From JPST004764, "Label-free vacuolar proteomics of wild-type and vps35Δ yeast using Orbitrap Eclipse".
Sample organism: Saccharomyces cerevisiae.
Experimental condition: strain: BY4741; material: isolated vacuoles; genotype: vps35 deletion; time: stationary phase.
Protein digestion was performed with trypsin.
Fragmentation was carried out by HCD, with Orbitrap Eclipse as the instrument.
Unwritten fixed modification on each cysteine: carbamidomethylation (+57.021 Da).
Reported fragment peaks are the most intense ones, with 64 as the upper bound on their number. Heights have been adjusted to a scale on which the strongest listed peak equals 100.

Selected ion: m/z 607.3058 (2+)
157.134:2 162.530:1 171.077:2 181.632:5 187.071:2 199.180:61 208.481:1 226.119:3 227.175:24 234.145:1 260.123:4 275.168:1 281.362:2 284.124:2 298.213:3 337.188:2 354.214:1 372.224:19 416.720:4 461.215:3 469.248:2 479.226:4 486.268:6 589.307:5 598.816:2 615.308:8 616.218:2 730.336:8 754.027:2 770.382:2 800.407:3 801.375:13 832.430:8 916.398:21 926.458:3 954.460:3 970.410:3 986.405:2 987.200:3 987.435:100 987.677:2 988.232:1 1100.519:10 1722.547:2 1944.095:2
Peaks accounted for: internal AD 187.071; a2 199.180; internal PQ 226.119; b2 227.175; y2 275.168; b3 298.213; y3-H2O 354.214; y3 372.224; y4 486.268; y5 615.308; y6 730.336; y7 801.375; y8 916.398; y9-NH3 970.410; y9 987.435; y10 1100.519
Top hit: IIADADENPQK 0.99
Chemical formula: C51H84N14O20
Monoisotopic mass: 1212.5986 Da
Mass error: -1.3 ppm
Backbone bonds with an ion: 9 of 10
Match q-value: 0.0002
Taxon: Saccharomyces cerevisiae
Termini: one end was not made by the enzyme
Stretches of unproven order: Q10-K11